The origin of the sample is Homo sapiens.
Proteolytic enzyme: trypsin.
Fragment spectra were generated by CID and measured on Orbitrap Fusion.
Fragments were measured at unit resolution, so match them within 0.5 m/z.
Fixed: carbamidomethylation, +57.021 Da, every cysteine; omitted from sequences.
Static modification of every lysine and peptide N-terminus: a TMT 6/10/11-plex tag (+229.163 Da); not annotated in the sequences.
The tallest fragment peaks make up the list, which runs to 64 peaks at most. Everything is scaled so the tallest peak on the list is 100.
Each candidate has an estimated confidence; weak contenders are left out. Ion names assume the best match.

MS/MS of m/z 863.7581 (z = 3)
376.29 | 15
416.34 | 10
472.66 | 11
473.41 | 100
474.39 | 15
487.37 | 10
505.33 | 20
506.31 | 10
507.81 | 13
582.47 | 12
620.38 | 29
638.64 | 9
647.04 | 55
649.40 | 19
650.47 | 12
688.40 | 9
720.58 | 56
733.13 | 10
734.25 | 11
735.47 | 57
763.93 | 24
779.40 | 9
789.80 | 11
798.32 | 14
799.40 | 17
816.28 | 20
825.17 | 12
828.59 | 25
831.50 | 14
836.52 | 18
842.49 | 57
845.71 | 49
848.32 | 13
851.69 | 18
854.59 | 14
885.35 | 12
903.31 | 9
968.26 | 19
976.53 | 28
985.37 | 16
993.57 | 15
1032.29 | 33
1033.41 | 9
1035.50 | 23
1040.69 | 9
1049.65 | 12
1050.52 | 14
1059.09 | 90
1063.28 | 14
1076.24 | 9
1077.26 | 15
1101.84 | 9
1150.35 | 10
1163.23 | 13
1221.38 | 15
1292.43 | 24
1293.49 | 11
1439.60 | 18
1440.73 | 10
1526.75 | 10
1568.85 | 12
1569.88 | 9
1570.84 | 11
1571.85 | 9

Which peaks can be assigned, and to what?
y2+ (473.41), b17++ (1059.09), y4+ (735.47), b11++ (720.58), b10++ (647.04), b8+ (1032.29), y3+ (620.38), y6+ (976.53), b12++ (763.93), b10+ (1292.43), b6+ (816.28), y9++ (649.40), b11+ (1439.60), b6-NH3+ (799.40), b16++ (985.37), y2+ iso1 (474.39), y1+ (376.29), b6-H2O+ or b13-H2O++ (798.32), b9++ (582.47), b7-H2O+ (885.35), b10+ iso1 (1293.49), b12+ (1526.75), b11+ iso1 (1440.73), y8+ (1150.35), b2+ (416.34), b3+ (487.37), b7+ (903.31), y11++ (779.40), b8+ iso1 (1033.41), b5+ (688.40)

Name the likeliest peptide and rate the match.
SVASNQSEMEFSSLQDM(+15.99)PK (99%)

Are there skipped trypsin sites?
Zero missed sites.

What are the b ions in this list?
b2, b3, b5, b6, b7, b8, b9, b10, b11, b12, b16 and b17.

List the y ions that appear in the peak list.
y1, y2, y3, y4, y6, y8, y9 and y11.

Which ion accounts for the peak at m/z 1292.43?
The annotation at m/z 1292.43 is b10+, which stands for the first 10 residues (SVASNQSEME), charge 1+.